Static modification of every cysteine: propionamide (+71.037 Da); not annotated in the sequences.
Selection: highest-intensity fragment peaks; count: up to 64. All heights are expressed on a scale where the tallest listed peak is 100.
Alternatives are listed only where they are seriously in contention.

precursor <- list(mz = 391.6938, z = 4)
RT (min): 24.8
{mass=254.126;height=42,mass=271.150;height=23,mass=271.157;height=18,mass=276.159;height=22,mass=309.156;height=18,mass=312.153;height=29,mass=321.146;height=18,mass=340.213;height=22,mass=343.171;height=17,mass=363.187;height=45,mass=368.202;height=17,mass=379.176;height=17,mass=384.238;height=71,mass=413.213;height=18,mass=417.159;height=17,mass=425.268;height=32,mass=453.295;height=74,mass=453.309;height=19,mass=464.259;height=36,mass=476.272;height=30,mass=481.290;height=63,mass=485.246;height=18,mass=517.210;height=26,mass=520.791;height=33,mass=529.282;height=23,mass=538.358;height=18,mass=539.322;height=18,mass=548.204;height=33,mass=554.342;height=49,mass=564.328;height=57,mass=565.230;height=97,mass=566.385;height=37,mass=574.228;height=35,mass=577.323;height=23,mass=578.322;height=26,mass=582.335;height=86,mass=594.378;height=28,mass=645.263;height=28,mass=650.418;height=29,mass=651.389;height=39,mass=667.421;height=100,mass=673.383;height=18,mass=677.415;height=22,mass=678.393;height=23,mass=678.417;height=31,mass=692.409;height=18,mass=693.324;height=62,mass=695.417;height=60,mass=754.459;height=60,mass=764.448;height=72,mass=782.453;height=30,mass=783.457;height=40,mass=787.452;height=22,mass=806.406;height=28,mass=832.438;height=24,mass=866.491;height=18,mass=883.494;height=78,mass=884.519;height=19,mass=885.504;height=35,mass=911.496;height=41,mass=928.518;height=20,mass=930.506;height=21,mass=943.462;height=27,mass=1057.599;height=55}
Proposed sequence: LGHYTDAIKDCEK
Confidence: 90%
Other contenders: nothing close
Explained intensity: 11%; From protein: Small glutamine-rich tetratricopeptide repeat-containing protein beta (SGTB, Q96EQ0); Position in protein: 132-144; Protein's organism: Homo sapiens; Stretches of unproven order: L1-A7, D10-C11, E12-K13
Assignments: {"565.230": "y_4", "693.324": "y_5", "548.204": "y_4-NH3", "806.406": "y_6", "276.159": "y_2"}

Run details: The sample originates from Homo sapiens. Sample conditions: material: cerebral cortex; clinical group: Alzheimer disease; extract: sarkosyl-insoluble fraction. Protein digestion was performed with trypsin. The instrument was timsTOF Pro.